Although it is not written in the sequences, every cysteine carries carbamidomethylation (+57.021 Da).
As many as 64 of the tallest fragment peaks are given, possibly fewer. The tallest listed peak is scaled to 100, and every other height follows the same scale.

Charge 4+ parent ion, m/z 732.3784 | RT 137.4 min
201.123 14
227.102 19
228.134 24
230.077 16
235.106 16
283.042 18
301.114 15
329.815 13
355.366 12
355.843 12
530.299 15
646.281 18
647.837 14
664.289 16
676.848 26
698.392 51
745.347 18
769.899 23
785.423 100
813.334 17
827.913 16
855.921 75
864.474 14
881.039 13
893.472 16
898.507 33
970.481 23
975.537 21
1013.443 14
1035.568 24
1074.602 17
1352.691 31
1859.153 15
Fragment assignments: 785.423 is y8; 855.921 is y17(2+); 698.392 is y7; 898.507 is y9; 1352.691 is y13; 676.848 is y13(2+); 228.134 is internal IN; 1035.568 is y10; 769.899 is y15(2+); 646.281 is b6-18; 745.347 is b7-18; 664.289 is b6; 235.106 is internal AY; 230.077 is internal ND; 301.114 is internal NDA; 530.299 is y5; 201.123 is b2
Proposed sequence: SINDAYVLLNLGDSVTTDHISPAGNIAR - highly likely
Modified residues: none | Formula: C126H204N36O44 | Calculated monoisotopic mass: 2925.4832 Da | Mass error: +0.4 ppm | Matched intensity: 67% | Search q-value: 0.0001 | Source protein: Cytoplasmic aconitate hydratase (ACO1, A0A671UBX0) | Taxon: Sparus aurata | Measured neutral mass: 2925.484 Da

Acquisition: Taxonomy: Sparus aurata. Digested with trypsin. For these measurements the instrument was Q Exactive.